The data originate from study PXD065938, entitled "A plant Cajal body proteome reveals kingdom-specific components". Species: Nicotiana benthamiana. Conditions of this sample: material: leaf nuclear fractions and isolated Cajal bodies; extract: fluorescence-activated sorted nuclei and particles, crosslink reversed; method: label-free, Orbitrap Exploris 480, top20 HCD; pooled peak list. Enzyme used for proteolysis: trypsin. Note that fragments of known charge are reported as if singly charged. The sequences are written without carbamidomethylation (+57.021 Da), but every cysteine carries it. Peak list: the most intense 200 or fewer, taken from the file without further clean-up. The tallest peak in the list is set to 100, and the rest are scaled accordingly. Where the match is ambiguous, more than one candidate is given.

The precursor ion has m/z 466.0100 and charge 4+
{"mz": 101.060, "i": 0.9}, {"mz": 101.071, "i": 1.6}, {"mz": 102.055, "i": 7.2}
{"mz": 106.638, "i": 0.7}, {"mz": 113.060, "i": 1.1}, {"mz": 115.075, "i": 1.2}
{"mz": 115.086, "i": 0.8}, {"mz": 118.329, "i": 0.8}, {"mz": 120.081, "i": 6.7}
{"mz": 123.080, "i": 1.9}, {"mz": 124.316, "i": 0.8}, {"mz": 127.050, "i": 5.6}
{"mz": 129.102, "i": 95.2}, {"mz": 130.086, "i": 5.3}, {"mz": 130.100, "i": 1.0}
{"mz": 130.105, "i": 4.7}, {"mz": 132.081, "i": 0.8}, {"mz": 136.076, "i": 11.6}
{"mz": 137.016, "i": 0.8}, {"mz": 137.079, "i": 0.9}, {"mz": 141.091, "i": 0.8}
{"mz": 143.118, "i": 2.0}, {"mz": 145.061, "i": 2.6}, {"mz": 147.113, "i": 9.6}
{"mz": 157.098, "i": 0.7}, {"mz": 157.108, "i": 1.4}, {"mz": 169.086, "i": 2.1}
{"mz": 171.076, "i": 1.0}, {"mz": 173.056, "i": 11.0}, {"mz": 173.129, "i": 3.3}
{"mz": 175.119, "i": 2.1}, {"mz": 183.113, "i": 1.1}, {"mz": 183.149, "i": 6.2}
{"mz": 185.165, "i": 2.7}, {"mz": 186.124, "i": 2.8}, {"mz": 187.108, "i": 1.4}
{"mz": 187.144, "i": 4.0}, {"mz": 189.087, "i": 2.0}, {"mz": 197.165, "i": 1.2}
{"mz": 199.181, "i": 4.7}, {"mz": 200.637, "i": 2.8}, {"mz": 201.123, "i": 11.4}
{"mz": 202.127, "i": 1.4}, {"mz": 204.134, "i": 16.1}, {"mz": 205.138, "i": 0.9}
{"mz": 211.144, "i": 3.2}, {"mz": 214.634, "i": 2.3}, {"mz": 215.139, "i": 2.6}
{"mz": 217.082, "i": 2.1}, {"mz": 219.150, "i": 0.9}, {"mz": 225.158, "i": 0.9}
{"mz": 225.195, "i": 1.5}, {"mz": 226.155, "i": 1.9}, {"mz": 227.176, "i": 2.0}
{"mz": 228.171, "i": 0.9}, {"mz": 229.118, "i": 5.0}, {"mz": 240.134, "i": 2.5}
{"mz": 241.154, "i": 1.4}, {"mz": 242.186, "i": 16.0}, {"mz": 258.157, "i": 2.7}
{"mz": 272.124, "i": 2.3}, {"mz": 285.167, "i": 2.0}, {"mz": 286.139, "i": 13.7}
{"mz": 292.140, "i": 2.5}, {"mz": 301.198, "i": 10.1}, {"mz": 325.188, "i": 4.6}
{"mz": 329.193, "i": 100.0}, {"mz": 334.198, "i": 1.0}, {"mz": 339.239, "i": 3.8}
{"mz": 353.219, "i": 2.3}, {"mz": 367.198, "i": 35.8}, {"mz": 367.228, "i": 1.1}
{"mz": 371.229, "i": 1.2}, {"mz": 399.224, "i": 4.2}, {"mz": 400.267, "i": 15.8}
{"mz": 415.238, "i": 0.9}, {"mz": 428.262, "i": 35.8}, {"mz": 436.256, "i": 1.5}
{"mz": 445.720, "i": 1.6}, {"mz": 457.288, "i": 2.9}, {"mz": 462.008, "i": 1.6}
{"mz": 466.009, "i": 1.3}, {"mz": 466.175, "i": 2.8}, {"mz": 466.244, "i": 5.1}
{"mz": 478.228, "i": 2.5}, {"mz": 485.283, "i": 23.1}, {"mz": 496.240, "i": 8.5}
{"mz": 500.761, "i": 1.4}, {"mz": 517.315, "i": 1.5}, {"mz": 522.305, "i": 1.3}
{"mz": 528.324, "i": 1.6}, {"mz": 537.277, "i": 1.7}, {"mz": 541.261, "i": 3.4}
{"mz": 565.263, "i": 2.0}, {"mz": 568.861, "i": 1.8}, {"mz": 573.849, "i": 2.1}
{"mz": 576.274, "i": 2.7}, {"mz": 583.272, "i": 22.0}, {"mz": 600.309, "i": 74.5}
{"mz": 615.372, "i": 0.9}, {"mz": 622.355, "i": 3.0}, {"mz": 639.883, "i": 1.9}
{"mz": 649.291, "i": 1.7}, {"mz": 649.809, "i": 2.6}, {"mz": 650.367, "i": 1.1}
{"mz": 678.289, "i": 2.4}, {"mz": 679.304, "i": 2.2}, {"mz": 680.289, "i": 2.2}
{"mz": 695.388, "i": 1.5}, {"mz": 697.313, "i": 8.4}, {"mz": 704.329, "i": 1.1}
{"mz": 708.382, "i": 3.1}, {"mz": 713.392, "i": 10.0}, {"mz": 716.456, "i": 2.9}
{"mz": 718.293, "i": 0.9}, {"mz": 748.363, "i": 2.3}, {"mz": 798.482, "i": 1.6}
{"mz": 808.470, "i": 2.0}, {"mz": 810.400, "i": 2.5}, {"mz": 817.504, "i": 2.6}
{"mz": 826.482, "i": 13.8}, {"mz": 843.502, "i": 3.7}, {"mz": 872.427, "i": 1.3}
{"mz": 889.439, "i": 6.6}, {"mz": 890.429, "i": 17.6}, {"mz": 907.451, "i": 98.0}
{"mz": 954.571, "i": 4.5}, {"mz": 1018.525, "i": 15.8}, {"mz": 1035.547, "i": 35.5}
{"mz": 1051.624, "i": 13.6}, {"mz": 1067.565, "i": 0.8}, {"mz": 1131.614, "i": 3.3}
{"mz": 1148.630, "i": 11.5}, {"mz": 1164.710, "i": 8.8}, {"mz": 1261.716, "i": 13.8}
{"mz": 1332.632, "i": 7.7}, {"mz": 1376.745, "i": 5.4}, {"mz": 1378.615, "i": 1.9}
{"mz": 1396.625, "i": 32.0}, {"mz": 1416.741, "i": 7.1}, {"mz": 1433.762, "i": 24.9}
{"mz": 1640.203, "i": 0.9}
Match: RTAVGDLLKPLNSEYGK (prob. 99%)
Chemical formula: C82H137N23O26; Theoretical neutral mass: 1860.0105 Da; Precursor mass error: +0.2 ppm; Bonds covered: 15 of 16; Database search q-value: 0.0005; Precursor neutral mass: 1860.011 Da; Residues the ladder does not order: R1-T2
Peaks accounted for:
102.055	immonium E
129.102	y1-H2O
130.086	y1-NH3
130.105	y1-H2O 13C
136.076	immonium Y
137.079	immonium Y 13C
145.061	internal GD-CO
147.113	y1
157.098	internal VG
173.056	internal GD
183.149	internal PL-CO
186.124	y2-H2O
187.108	y2-NH3
189.087	internal SE-CO
199.181	internal LL-CO
201.123	internal DL-CO
202.127	internal DL-CO 13C
204.134	y2
205.138	y2 13C
211.144	internal PL
214.634	b4++
217.082	internal SE
226.155	internal KP
227.176	internal LL
229.118	internal DL
242.186	internal LK
258.157	b2
272.124	internal VGD
286.139	internal GDL
292.140	y5++
301.198	a3
325.188	internal PLN
329.193	b3
339.239	internal LKP
367.198	y3
399.224	internal GDLL
400.267	a4
428.262	b4
445.720	y8-NH3++
457.288	a5
466.009	parent++++
478.228	y4-H2O
485.283	b5
496.240	y4
517.315	b10-H2O++
541.261	internal PLNSE
565.263	y5-H2O
573.849	b11-H2O++
583.272	y5
600.309	b6
622.355	y11-H2O++
639.883	b12++
679.304	y6-H2O
680.289	y6-NH3
695.388	b7-H2O
697.313	y6
704.329	internal PLNSEY
708.382	y13-H2O++
713.392	b7
798.482	a8
808.470	b8-H2O
810.400	y7
826.482	b8
889.439	y8-H2O
890.429	y8-NH3
907.451	y8
954.571	b9
1018.525	y9-NH3
1035.547	y9
1051.624	b10
1131.614	y10-NH3
1148.630	y10
1164.710	b11
1261.716	y11
1376.745	y12
1416.741	y13-NH3
1433.762	y13